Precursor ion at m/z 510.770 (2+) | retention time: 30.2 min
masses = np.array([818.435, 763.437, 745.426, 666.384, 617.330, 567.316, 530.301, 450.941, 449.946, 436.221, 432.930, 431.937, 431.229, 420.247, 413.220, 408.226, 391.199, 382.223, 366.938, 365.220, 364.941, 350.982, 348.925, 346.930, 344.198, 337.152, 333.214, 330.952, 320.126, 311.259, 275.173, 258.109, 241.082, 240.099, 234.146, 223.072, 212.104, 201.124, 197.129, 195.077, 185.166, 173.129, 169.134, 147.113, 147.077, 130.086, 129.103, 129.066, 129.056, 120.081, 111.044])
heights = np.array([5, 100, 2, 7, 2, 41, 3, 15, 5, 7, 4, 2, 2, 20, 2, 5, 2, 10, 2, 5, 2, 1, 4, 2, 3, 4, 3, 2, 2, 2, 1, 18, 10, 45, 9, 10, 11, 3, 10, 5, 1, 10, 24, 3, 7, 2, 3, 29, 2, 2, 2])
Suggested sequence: EQPVFSVSK
Confidence: probable
Other possibilities: none in contention
PTMs: none | Molecular formula: C46H73N11O15 | Explained intensity: 70% | Backbone bonds with an ion: 7 of 8 | Protein match: Dual specificity protein kinase TTK (TTK, P33981) | Residues: 426-434 | Organism: Homo sapiens | Measured neutral mass: 1019.525 Da | Residues whose order the peaks leave open: E1-Q2
Fragment ions:
m/z 763.437: y7
m/z 240.099: b2-H2O
m/z 567.316: y5
m/z 169.134: internal PV-CO
m/z 420.247: y4
m/z 258.109: b2
m/z 382.223: y7²⁺
m/z 197.129: internal PV
m/z 241.082: b2-NH3
m/z 234.146: y2
m/z 436.221: b4-H2O
m/z 666.384: y6
m/z 337.152: b3-H2O
m/z 129.103: y1-H2O
m/z 147.113: y1
m/z 530.301: internal PVFSV
m/z 344.198: internal PVF
m/z 333.214: y3
m/z 745.426: y7-H2O
m/z 120.081: immonium F
m/z 431.229: internal PVFS
m/z 130.086: y1-NH3
m/z 617.330: internal PVFSVS

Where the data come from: The sample was obtained from Homo sapiens. Spectra were acquired by HCD fragmentation.